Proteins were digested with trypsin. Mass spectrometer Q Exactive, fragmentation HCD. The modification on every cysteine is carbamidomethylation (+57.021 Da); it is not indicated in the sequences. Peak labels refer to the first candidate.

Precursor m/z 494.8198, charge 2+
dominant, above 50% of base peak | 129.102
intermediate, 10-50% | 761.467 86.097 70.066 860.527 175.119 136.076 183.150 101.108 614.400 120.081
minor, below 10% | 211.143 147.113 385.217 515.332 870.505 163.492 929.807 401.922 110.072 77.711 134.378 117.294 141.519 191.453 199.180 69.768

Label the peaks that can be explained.
175.119  y1 +R
515.332  y4 +INL
614.400  y5 +V
761.467  y6 +F
860.527  y7 +V
385.217  y3-NH3
211.143  b2-NH3
101.108  a1
86.097  imm(L/I)
120.081  imm(F)

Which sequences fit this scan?
1. KVFVINLR (99%)

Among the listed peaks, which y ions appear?
y1, y4, y5, y6 and y7.